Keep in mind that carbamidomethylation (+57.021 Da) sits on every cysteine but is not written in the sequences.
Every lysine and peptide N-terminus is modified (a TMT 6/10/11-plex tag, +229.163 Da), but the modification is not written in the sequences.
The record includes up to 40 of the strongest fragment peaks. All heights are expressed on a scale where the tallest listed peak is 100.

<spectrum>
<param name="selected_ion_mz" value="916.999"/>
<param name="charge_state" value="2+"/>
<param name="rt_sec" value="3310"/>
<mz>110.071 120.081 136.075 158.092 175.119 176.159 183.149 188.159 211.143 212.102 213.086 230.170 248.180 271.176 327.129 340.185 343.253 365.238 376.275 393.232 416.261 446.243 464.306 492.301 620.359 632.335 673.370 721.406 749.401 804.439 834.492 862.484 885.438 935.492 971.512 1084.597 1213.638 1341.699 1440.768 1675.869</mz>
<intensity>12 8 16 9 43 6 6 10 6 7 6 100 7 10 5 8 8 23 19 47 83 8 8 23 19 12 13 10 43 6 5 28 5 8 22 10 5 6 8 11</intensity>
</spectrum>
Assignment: YVQELPLETDGALR 0.99
Modifications: only the fixed ones
Theoretical neutral mass: 1831.9883 Da
Matched intensity: 80%
Bond coverage: 8 of 13
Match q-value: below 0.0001
Protein match: von Willebrand factor A domain-containing protein 5A (Vwa5a, Q99KC8)
Protein positions: 129-142
Measured neutral mass: 1831.983 Da
Order taken from the database: P6-E8, T9-D10, G11-L13
Fragment assignments: 136.08 is imm. Y; 158.09 is y1-NH3; 175.12 is y1; 183.15 is internal-LP-CO; 211.14 is internal-LP; 230.17 is tag ion; 271.18 is y2-NH3; 340.19 is internal-ELP; 365.24 is a1; 393.23 is b1; 416.26 is y4; 464.31 is a2; 492.30 is b2; 620.36 is b3; 632.34 is y6; 721.41 is a4; 749.40 is b4; 834.49 is a5; 862.48 is b5; 971.51 is y9; 1084.60 is y10; 1213.64 is y11; 1341.70 is y12; 1440.77 is y13

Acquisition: Species: Mus musculus. The sample: material: CD4+ T cell blasts; extract: streptavidin affinity purification; mixed: p110δ-AviTag vs control pull-down, unstimulated vs TCR-stimulated. enzyme=trypsin. Fragmentation: HCD; instrument: Q Exactive Plus.